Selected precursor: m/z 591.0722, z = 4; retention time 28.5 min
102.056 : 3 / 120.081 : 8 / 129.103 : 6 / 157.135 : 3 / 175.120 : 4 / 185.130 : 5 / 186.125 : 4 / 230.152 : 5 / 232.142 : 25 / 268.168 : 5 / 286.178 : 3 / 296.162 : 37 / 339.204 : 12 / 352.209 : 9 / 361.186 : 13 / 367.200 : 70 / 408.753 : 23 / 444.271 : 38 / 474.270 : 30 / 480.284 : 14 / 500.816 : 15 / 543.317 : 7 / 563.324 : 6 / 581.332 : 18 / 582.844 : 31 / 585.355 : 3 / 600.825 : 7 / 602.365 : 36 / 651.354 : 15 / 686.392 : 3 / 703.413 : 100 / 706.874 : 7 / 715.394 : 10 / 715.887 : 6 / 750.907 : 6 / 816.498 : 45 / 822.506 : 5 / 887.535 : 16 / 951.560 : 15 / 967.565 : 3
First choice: TKELIEFAQTDALTQLNNRR, probability 90%
Mods: none | Calculated mass: 2360.2448 Da | Precursor error: +6.3 ppm | Explained intensity: 9% | Cleavages seen: 6 of 19 | Protein match: Diguanylate cyclase DosC (C3Y92_17410, A0A4P6HQD3) | Location: 198-217 | Precursor neutral mass: 2360.260 Da | Order taken from the database: T1-K2, E3-F7, A8-Q9, A12-R19
Matched peaks:
102.056: imm. E
120.081: imm. F
175.120: y1
230.152: b2
543.317: y9++
600.825: y10++
651.354: y11++
706.874: y12-NH3++
750.907: y13++

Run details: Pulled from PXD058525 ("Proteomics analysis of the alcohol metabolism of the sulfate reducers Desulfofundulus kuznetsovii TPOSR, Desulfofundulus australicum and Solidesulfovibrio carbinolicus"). Experimental condition: material: cells; genotype: wild type; treatment: electron donor: ethanol; dose: 20 mM; medium: sulfate basal medium with cobalt and vitamin B12; time: mid-exponential phase. Proteolytic enzyme: trypsin. MS/MS on Orbitrap Exploris 480, fragmentation by HCD.